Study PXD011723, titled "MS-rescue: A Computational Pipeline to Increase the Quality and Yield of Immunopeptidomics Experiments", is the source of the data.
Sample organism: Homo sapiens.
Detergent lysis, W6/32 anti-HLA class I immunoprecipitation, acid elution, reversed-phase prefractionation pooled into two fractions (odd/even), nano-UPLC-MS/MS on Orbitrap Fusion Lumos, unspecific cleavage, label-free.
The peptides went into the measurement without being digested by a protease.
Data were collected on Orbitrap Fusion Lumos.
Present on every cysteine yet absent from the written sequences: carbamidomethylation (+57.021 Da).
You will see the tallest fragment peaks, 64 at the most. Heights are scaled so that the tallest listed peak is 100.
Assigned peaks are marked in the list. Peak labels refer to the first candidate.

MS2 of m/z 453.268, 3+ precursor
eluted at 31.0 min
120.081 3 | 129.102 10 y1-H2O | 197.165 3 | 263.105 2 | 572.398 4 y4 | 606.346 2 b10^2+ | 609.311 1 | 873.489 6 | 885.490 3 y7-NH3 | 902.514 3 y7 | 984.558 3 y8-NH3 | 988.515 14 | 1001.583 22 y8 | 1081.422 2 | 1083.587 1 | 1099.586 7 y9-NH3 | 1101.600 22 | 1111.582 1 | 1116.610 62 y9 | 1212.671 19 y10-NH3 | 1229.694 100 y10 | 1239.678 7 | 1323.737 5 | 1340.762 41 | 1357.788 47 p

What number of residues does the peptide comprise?
Its length is 11 residues.

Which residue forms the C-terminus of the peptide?
Lysine, K.

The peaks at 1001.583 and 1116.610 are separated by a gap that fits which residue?
The gap comes to 115.027. The residue that fits is aspartate (D), residue mass 115.027.

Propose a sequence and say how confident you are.
KLDVSNELRRK
Chance of being right: 99%
Other contenders: none close

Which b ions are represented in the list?
b10.

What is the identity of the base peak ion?
What appears at m/z 1229.694 is y10, namely the last 10 residues (LDVSNELRRK), charge 1+.

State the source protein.
Retinoblastoma-like protein 1 (RBL1, P28749), residues 809 to 819.